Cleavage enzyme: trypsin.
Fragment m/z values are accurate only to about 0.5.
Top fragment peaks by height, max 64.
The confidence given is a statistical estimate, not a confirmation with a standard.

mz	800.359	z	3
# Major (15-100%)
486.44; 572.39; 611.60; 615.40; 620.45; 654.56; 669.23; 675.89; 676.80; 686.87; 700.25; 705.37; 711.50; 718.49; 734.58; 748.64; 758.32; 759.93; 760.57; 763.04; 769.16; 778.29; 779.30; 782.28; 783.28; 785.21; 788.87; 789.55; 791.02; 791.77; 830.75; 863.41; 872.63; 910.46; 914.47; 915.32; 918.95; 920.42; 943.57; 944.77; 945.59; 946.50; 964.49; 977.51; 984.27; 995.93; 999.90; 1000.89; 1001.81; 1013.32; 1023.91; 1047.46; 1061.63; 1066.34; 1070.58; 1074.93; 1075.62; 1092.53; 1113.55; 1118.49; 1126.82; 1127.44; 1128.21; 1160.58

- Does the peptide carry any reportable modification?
  Yes. Mods: oxidation on M10.

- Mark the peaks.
  y4 572.39; y5 700.25; y6 863.41; y7 964.49; y8 1092.53; y9++ 620.45; y11++ 758.32; y15++ 1001.81; y16++ 1074.93; y17++ 1118.49; b8 1047.46; b9 1160.58; b10++ 654.56; b11++ 718.49; b12++ 769.16; b14++ 914.47; b15++ 995.93

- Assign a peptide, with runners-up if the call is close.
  {"YSFDDKQYLM(ox)QTYQYFDK": 0.99}

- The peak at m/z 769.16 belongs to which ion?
  The peak at m/z 769.16 is assigned to b12++, which represents the first 12 residues (YSFDDKQYLMQT), charge 2+.

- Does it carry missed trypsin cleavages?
  missed=1; after K6.

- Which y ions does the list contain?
  y4, y5, y6, y7, y8, y9, y11, y15, y16 and y17.

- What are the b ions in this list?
  b8, b9, b10, b11, b12, b14 and b15.